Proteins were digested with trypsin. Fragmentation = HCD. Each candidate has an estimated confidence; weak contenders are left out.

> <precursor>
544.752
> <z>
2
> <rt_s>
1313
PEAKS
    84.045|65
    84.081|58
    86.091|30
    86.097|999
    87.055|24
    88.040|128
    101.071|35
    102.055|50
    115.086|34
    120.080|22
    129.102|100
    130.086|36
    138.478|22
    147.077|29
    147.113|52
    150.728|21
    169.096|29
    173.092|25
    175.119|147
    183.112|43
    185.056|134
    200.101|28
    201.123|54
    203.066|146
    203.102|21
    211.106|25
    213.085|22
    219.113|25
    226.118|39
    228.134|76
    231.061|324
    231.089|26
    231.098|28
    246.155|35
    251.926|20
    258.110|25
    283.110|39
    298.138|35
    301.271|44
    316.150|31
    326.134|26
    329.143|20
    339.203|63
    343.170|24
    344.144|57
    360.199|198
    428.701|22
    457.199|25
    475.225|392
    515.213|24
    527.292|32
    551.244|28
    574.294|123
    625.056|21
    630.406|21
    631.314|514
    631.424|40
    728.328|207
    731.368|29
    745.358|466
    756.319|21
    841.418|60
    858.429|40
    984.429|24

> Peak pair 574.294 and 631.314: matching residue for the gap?
gap=57.020; residue=glycine (G); residue mass=57.021

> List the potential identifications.
DDLNGVDNAR
Confidence: near certain
Close rivals: none found

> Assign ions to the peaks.
* 86.097 = immonium L/I
* 87.055 = immonium N
* 88.040 = a(1)
* 175.119 = y(1)
* 203.066 = a(2)
* 228.134 = int. LN
* 231.061 = b(2)
* 246.155 = y(2)
* 316.150 = a(3)
* 326.134 = b(3)-H2O
* 329.143 = int. VDN
* 343.170 = y(3)-NH3
* 344.144 = b(3)
* 360.199 = y(3)
* 475.225 = y(4)
* 515.213 = b(5)
* 574.294 = y(5)
* 631.314 = y(6)
* 728.328 = y(7)-NH3
* 745.358 = y(7)
* 841.418 = y(8)-NH3

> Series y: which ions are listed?
y1, y2, y3, y4, y5, y6 and y7.

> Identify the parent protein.
ACT domain-containing protein (PANT1444_LOCUS19853, A0A7S0I2V6, Phaeocystis antarctica), residues 751 to 760.

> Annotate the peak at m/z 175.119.
The ion y(1) accounts for m/z 175.119: the last residue (R), charge 1+.

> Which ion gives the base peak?
m/z 86.097 is identified as immonium L/I, representing the immonium ion of leucine or isoleucine.